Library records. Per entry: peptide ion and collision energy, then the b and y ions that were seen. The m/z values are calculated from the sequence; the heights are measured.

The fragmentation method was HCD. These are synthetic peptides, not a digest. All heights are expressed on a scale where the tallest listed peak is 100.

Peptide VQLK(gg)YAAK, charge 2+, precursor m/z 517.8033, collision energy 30
{147.113, 13} y1
{218.150, 10} y2
{228.134, 57} b2
{289.187, 9} y3
{341.218, 5} b3
{404.240, 5} y6++
{452.250, 24} y4
{468.269, 8} y7++
{583.356, 2} b4
{694.388, 32} y5
{807.472, 100} y6
{817.457, 2} b6
{888.494, 2} b7
{935.531, 14} y7

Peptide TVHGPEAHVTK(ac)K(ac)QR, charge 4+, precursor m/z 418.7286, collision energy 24
{152.092, 3} y2++
{175.119, 26} y1
{198.106, 1} b4++
{201.123, 15} b2
{237.145, 9} y3++
{303.178, 89} y2
{322.198, 6} y4++
{338.182, 24} b3
{351.205, 2} y8+++
{372.722, 5} y5++
{395.204, 9} b4
{415.201, 26} b8++
{422.256, 6} y6++
{426.570, 11} y10+++
{445.577, 11} y11+++
{457.246, 13} b12+++
{464.735, 14} b9++
{473.283, 60} y3
{490.785, 7} y7++
{491.264, 100} y12+++
{499.932, 3} b13+++
{515.259, 18} b10++
{524.286, 49} y13+++
{526.304, 13} y8++
{590.825, 14} y9++
{600.312, 29} b11++
{621.299, 6} b6
{639.352, 8} y10++
{643.389, 9} y4
{667.862, 23} y11++
{685.365, 5} b12++
{692.336, 6} b7
{744.436, 18} y5
{829.395, 5} b8
{843.505, 6} y6
{928.464, 4} b9
{1029.511, 3} b10

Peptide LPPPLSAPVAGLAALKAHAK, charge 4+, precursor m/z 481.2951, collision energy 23
{211.144, 4} b2
{308.197, 2} b3
{350.885, 2} y11+++
{405.250, 10} b4
{416.259, 100} y13+++
{426.246, 2} y4
{439.938, 4} y14+++
{461.795, 1} y9++
{490.306, 15} y10++
{518.334, 4} b5
{525.825, 37} y11++
{554.341, 2} y5
{571.345, 20} y18+++
{575.359, 16} y12++
{603.696, 2} y19+++
{605.366, 7} b6
{623.885, 61} y13++
{659.404, 5} y14++
{667.425, 1} y6
{676.403, 28} b7
{702.920, 3} y15++
{738.462, 2} y7
{809.499, 2} y8
{872.524, 2} b9

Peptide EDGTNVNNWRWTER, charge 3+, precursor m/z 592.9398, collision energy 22
{245.077, 4} b2
{374.198, 4} y5++
{467.238, 7} y6++
{524.260, 10} y7++
{581.281, 100} y8++
{591.289, 3} y4
{630.815, 38} y9++
{687.837, 44} y10++
{738.361, 5} y11++
{766.871, 26} y12++
{824.385, 5} y13++

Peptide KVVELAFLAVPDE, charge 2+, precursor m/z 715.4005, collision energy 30
{148.060, 1} y1
{263.087, 9} y2
{360.140, 100} y3
{459.209, 4} y4
{569.366, 2} b5
{640.403, 4} b6
{787.471, 5} b7
{900.555, 6} b8
{971.592, 17} b9
{1070.661, 21} b10

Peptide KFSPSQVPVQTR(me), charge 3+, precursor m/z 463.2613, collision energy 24
{290.182, 1} y2
{307.685, 48} y5++
{338.177, 4} b6++
{357.219, 3} y6++
{363.203, 2} b3
{387.711, 2} b7++
{418.241, 10} y3
{517.309, 7} y4
{547.287, 4} b5
{614.362, 100} y5
{675.346, 50} b6
{713.430, 4} y6
{774.414, 17} b7

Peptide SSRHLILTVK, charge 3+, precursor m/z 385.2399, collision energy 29
{147.113, 72} y1
{234.619, 22} b4++
{246.181, 36} y2
{291.161, 49} b5++
{331.172, 38} b3
{347.229, 35} y3
{347.703, 54} b6++
{404.245, 21} b7++
{454.769, 10} b8++
{460.313, 52} y4
{468.231, 100} b4
{533.840, 5} y9++
{573.397, 24} y5
{581.315, 79} b5
{686.481, 5} y6
{694.399, 36} b6
{807.484, 9} b7
{908.531, 6} b8

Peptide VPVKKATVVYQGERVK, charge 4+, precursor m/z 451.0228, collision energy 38
{147.113, 11} y1
{197.128, 24} b2
{201.645, 2} y3++
{246.181, 3} y2
{294.677, 4} y5++
{358.706, 6} y6++
{362.739, 19} b7++
{402.282, 14} y3
{412.274, 21} b8++
{424.292, 2} b4
{440.238, 20} y7++
{459.933, 1} y12+++
{461.808, 1} b9++
{489.772, 10} y8++
{531.325, 10} y4
{535.654, 2} y14+++
{539.306, 3} y9++
{568.005, 1} y15+++
{588.346, 100} y5
{589.830, 3} y10++
{623.424, 2} b6
{689.396, 10} y12++
{716.405, 56} y6
{724.472, 15} b7
{753.444, 7} y13++
{802.978, 1} y14++
{823.540, 9} b8
{879.468, 57} y7
{978.537, 17} y8
{1077.605, 3} y9
{1178.653, 4} y10
{1249.690, 6} y11

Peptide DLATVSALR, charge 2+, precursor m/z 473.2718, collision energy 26
{175.119, 5} y1
{229.118, 98} b2
{273.174, 2} y5++
{288.203, 3} y2
{300.155, 32} b3
{323.698, 3} y6++
{359.240, 8} y3
{401.203, 14} b4
{446.272, 62} y4
{545.341, 51} y5
{646.388, 81} y6
{717.425, 100} y7

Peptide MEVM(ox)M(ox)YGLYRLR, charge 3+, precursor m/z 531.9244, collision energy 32
{175.119, 28} y1
{261.090, 92} b2
{288.203, 6} y2
{360.159, 8} b3
{389.240, 12} y6++
{470.772, 20} y7++
{544.289, 50} y8++
{617.807, 66} y9++
{667.341, 100} y10++
{731.863, 76} y11++
{777.473, 4} y6

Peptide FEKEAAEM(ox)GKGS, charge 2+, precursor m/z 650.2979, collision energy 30
{277.118, 28} b2
{291.166, 9} y3
{348.188, 16} y4
{405.213, 12} b3
{495.223, 21} y5
{512.242, 100} y10++
{534.256, 31} b4
{569.266, 17} b10++
{576.764, 16} y11++
{597.777, 22} b11++
{605.293, 18} b5
{624.266, 15} y6
{676.330, 12} b6
{695.303, 23} y7
{766.340, 42} y8
{805.373, 15} b7
{895.383, 41} y9
{952.408, 12} b8
{1009.430, 6} b9
{1023.478, 25} y10

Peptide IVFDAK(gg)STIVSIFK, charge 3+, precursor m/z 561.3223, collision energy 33
{147.113, 15} y1
{213.160, 61} b2
{294.181, 49} y2
{360.228, 2} b3
{407.265, 11} y3
{475.255, 3} b4
{494.297, 46} y4
{546.292, 4} b5
{568.837, 14} y9++
{593.366, 57} y5
{604.356, 25} y10++
{661.869, 10} y11++
{706.450, 28} y6
{735.404, 33} y12++
{784.938, 7} y13++
{788.430, 3} b6
{807.497, 32} y7
{894.529, 100} y8
{976.510, 7} b8
{1136.667, 13} y9
{1207.704, 9} y10
{1322.731, 5} y11

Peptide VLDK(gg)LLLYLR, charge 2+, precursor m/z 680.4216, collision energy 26
{175.119, 36} y1
{213.160, 26} b2
{288.203, 43} y2
{328.187, 12} b3
{451.266, 100} y3
{516.832, 19} y7++
{564.350, 89} y4
{570.325, 25} b4
{574.345, 93} y8++
{630.887, 50} y9++
{677.434, 95} y5
{683.409, 50} b5
{790.519, 66} y6
{796.493, 53} b6
{909.577, 52} b7
{1032.656, 20} y7
{1072.640, 24} b8
{1147.683, 65} y8
{1185.724, 22} b9
{1260.767, 4} y9

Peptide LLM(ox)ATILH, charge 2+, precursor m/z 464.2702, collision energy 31
{156.077, 100} y1
{227.175, 29} b2
{269.161, 55} y2
{351.186, 8} y6++
{374.211, 10} b3
{382.245, 11} y3
{407.728, 20} y7++
{483.293, 22} y4
{546.296, 12} b5
{554.330, 49} y5
{701.365, 58} y6
{814.449, 10} y7